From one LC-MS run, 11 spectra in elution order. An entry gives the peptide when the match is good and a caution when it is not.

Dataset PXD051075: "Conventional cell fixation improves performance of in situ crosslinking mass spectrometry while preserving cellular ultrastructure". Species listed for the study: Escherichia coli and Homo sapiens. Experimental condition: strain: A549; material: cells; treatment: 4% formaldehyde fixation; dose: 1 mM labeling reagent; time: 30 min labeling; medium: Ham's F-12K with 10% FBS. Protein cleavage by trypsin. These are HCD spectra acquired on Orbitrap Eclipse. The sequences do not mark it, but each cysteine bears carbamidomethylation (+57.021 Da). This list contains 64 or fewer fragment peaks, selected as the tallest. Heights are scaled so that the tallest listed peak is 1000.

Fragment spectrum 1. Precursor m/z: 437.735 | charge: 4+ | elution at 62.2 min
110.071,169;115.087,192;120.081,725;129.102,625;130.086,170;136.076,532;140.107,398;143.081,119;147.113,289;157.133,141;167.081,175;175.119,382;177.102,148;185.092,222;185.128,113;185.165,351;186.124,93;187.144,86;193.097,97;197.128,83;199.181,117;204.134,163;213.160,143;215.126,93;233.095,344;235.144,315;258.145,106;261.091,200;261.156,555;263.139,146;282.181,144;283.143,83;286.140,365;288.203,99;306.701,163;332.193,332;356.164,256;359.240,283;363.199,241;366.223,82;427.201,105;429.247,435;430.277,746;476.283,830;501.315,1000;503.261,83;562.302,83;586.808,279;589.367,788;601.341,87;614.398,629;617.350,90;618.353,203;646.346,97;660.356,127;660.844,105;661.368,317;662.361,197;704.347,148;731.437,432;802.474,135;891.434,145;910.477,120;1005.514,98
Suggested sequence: VYFKDTHPK[Propionyl]FPAGGK, leaning / VYFK[Propionyl]DTHPKFPAGGK, doubtful
Assigned peaks (top candidate): imm(H) = 110.071, imm(F) = 120.081, y_1-H2O = 129.102, y_1-NH3 = 130.086, imm(Y) = 136.076, y_1 = 147.113, y_2-H2O = 186.124, y_2 = 204.134, y_5++ = 215.126, a_2 = 235.144, y_3 = 261.156, b_2 = 263.139, y_4 = 332.193, y_5 = 429.247, b_9++ = 586.808, b_7 = 891.434

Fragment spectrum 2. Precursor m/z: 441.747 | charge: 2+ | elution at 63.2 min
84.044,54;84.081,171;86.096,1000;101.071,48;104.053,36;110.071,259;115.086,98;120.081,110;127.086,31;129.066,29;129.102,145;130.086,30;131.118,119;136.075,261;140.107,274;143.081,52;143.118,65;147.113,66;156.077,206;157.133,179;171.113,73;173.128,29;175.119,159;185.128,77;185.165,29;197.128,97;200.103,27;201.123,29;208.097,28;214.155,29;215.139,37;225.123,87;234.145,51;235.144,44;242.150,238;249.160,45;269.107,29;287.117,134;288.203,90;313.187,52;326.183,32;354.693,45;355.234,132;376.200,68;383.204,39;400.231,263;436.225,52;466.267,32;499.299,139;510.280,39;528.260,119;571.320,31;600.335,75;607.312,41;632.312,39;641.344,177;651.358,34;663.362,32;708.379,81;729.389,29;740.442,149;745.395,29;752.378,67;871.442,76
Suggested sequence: IQLGK[Propionyl]MH, fairly confident
Assigned peaks: imm(Q-NH3) = 84.044, imm(L/I) = 86.096, imm(Q) = 101.071, imm(M) = 104.053, imm(H) = 110.071, y_1 = 156.077, a_2 = 214.155, b_2-NH3 = 225.123, b_2 = 242.150, y_2-H2O = 269.107, y_2 = 287.117, b_3 = 355.234, y_4 = 528.260, y_5 = 641.344, y_6-NH3 = 752.378

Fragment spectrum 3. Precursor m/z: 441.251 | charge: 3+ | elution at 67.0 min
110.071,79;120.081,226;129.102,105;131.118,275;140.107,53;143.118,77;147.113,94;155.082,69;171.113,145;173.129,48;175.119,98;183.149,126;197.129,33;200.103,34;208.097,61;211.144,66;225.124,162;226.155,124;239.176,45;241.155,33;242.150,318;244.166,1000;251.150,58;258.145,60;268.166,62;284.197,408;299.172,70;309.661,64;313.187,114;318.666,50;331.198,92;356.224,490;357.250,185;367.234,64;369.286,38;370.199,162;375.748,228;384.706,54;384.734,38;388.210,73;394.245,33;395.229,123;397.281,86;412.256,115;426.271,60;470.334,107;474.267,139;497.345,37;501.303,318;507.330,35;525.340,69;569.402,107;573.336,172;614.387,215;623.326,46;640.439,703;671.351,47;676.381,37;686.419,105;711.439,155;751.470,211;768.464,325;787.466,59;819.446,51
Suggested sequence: HLHFTLVK[Propionyl]DR, tentative
Assigned peaks: imm(H) = 110.071, imm(F) = 120.081, y_1 = 175.119, b_2 = 251.150, b_5-H2O++ = 309.661, b_5++ = 318.666, b_3-H2O = 370.199, b_3 = 388.210, y_3 = 474.267, y_4 = 573.336, y_5 = 686.419, y_6 = 787.466

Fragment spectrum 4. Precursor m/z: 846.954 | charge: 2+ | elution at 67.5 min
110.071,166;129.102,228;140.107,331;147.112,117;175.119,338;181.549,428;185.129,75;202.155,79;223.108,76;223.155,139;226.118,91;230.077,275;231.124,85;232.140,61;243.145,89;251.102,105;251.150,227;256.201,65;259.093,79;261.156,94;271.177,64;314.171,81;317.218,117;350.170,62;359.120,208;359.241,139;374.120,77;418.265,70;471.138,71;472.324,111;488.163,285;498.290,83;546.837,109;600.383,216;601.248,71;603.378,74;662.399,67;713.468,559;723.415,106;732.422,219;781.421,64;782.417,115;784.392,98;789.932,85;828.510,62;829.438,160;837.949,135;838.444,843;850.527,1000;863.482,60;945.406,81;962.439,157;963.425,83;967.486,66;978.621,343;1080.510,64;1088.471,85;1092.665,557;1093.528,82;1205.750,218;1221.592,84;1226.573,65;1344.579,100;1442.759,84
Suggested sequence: no confident match

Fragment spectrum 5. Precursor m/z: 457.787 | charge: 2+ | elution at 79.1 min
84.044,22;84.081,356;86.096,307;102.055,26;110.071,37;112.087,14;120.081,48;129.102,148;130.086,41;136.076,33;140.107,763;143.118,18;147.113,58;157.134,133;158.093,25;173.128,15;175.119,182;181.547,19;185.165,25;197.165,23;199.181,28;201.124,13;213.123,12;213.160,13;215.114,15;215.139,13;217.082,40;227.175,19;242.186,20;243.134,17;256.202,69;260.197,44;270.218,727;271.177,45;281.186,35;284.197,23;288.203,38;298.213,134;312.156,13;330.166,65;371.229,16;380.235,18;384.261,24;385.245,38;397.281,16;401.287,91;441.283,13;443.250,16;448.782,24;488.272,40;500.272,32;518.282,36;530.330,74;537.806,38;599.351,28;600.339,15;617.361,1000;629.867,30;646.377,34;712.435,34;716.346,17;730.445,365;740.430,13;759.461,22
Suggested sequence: K[Propionyl]LSELLR, fairly confident
Assigned peaks: imm(E-H2O) = 84.044, imm(L/I) = 86.096, imm(E) = 102.055, imm(R-NH3) = 112.087, a_1 = 157.134, y_1-NH3 = 158.093, internal LS-CO = 173.128, y_1 = 175.119, internal LL-CO = 199.181, internal LS = 201.124, internal EL-CO = 215.139, internal SE = 217.082, internal LL = 227.175, internal EL = 243.134, a_2 = 270.218, y_2-NH3 = 271.177, b_2-NH3 = 281.186, y_2 = 288.203, b_2 = 298.213, internal LSE-H2O = 312.156, internal LSE = 330.166, y_3-NH3 = 384.261, b_3 = 385.245, y_3 = 401.287, internal LSEL = 443.250, precursor-H2O++ = 448.782, y_4 = 530.330, y_5-H2O = 599.351, y_5-NH3 = 600.339, y_5 = 617.361, y_6-H2O = 712.435, y_6 = 730.445

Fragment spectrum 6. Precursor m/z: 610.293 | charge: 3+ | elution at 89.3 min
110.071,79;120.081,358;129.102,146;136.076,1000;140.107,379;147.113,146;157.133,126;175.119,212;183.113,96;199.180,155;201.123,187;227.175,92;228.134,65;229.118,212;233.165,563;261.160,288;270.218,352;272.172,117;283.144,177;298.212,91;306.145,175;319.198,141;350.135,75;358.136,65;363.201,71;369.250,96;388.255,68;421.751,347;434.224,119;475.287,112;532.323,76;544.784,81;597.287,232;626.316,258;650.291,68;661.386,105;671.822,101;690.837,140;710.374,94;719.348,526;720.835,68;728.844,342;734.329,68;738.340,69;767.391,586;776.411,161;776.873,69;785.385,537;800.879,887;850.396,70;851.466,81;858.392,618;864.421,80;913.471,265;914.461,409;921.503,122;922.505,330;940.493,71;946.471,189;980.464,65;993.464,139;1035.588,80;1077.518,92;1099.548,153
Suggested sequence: IDYGEYMDK[Propionyl]NNVRR, fairly confident
Assigned peaks: imm(Y) = 136.076, y_1 = 175.119, a_2 = 201.123, b_2 = 229.118, internal YGE = 350.135, y_6++ = 421.751, y_8++ = 544.784, y_9++ = 626.316, y_10++ = 690.837, y_11++ = 719.348, y_12++ = 800.879, y_13++ = 858.392, y_7-NH3 = 940.493

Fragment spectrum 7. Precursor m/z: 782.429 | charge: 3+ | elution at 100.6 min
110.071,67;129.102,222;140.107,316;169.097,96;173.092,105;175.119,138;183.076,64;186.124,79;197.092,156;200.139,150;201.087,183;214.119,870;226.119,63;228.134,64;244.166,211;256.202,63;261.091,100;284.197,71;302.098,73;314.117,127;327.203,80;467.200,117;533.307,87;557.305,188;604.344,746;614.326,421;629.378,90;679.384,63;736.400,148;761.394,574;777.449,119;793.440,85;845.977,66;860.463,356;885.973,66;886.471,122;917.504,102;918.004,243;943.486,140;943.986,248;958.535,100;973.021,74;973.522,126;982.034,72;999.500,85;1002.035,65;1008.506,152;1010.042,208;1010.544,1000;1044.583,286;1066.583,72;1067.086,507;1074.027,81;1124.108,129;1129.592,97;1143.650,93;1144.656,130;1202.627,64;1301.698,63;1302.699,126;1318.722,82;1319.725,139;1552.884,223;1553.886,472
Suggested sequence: VNIGQGSHPQK[Propionyl]VK[Propionyl]VFGPGVER, fairly confident
Assigned peaks: imm(H) = 110.071, y_1 = 175.119, a_2 = 186.124, b_2-NH3 = 197.092, b_2 = 214.119, b_3 = 327.203, y_5 = 557.305, y_6 = 614.326, y_7 = 761.394, y_8 = 860.463, b_16-NH3++ = 886.471, y_16++ = 917.504, y_17-NH3++ = 973.021, y_17-NH3++ isotope = 973.522, y_18++ = 1010.042, y_9 = 1044.583, y_19++ = 1066.583, y_10 = 1143.650, y_10 isotope = 1144.656, b_11 = 1202.627, b_12 = 1301.698, y_13 = 1552.884

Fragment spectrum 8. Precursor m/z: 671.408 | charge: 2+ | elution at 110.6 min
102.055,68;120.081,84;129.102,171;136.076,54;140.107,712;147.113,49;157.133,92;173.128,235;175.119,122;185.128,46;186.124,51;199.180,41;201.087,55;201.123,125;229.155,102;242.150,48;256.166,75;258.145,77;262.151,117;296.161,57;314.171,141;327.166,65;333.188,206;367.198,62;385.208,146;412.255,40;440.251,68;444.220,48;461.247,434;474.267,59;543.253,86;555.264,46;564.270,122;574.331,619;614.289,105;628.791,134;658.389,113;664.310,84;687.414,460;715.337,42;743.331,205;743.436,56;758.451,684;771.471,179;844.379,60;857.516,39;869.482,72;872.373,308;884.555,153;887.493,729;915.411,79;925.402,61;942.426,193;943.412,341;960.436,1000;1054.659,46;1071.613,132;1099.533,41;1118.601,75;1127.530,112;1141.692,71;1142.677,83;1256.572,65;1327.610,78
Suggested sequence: SLSGLILK[Propionyl]NNVK, tentative
Assigned peaks: y_1-H2O = 129.102, y_1 = 147.113, a_2 = 173.128, b_2 = 201.123, y_2-NH3 = 229.155, b_4-H2O = 327.166, b_5-H2O = 440.251, y_4 = 474.267, y_5 = 658.389, y_6 = 771.471, y_7 = 884.555, y_9 = 1054.659, y_10 = 1141.692

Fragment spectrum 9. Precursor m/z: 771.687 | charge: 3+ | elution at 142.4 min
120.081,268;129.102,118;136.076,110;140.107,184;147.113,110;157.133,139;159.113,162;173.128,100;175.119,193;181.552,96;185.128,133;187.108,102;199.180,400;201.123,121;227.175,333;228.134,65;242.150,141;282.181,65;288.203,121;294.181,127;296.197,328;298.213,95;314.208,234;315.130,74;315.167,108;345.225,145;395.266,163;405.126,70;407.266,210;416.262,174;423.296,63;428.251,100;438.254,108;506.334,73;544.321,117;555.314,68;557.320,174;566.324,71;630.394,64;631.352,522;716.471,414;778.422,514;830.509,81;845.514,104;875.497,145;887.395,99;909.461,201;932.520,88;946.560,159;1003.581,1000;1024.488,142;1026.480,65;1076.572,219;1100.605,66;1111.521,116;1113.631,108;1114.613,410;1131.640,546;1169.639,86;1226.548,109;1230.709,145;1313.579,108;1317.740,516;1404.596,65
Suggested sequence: AILQEN[Deamidated]GCLSDSDMFSQAGLR, fairly confident
Assigned peaks: imm(F) = 120.081, a_2 = 157.133, y_1 = 175.119, b_2 = 185.128, internal AGL = 242.150, y_2 = 288.203, b_3 = 298.213, y_3 = 345.225, internal SDSD = 405.126, y_4 = 416.262, y_5 = 544.321, b_5 = 555.314, y_6 = 631.352, y_7 = 778.422, b_8 = 887.395, y_8 = 909.461, y_9 = 1024.488, y_10 = 1111.521, y_11 = 1226.548, y_12 = 1313.579, b_13 = 1404.596

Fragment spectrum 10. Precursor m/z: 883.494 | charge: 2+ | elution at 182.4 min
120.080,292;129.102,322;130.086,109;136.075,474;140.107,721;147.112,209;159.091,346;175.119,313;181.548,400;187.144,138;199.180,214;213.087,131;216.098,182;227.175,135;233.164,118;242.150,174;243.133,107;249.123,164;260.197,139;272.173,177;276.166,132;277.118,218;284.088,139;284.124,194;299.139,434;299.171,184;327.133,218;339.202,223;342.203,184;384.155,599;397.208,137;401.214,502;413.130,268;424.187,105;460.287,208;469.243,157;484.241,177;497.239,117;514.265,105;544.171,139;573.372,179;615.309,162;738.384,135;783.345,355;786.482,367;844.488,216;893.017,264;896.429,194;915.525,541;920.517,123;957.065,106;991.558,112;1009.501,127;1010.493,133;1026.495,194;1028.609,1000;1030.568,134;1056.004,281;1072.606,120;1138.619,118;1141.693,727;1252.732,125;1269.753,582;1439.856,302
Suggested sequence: YYGLQILENVIK[Propionyl]TR, fairly confident
Assigned peaks: imm(Y) = 136.075, y_1 = 175.119, internal IL-CO = 199.180, internal IL = 227.175, internal LQ = 242.150, internal LE = 243.133, y_2 = 276.166, a_2 = 299.139, internal GLQ = 299.171, b_2 = 327.133, b_3 = 384.155, y_3 = 460.287, a_4 = 469.243, b_4 = 497.239, y_4 = 573.372, b_6 = 738.384, y_6 = 786.482, y_7 = 915.525, y_8 = 1028.609, y_9 = 1141.693, y_10-NH3 = 1252.732, y_10 = 1269.753, y_12 = 1439.856

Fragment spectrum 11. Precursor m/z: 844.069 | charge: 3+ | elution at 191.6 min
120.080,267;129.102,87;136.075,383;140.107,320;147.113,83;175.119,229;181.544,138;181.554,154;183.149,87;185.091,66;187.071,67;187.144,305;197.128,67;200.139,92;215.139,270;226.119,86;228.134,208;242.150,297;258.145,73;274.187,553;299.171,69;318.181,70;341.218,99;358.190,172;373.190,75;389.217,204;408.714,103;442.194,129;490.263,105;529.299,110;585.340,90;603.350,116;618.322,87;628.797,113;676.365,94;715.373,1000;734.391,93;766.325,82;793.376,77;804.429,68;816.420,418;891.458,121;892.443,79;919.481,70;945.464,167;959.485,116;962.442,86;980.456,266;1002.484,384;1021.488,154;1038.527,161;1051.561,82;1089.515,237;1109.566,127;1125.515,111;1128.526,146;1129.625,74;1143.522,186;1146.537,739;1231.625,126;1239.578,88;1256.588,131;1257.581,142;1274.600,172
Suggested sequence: TLFGK[Propionyl]MMDYLQGSGETPQTDVR, fairly confident
Assigned peaks: imm(F) = 120.080, imm(Y) = 136.075, y_1 = 175.119, internal GE = 187.071, a_2 = 187.144, b_2-H2O = 197.128, b_2 = 215.139, internal PQ = 226.119, internal GK[Propionyl] = 242.150, y_2 = 274.187, internal LQG = 299.171, internal LFG = 318.181, y_6++ = 358.190, internal GK[Propionyl]M = 373.190, y_3 = 389.217, y_7++ = 408.714, internal PQTD = 442.194, y_4 = 490.263, b_5-H2O = 585.340, b_5 = 603.350, y_5 = 618.322, y_6 = 715.373, b_6 = 734.391, b_14++ = 793.376, y_7 = 816.420, y_8 = 945.464, b_8-H2O = 962.442, b_8 = 980.456, y_9 = 1002.484, y_10 = 1089.515, b_9-H2O = 1125.515, y_11-H2O = 1128.526, b_9 = 1143.522, y_11 = 1146.537, b_10-NH3 = 1239.578, y_12-NH3 = 1257.581, y_12 = 1274.600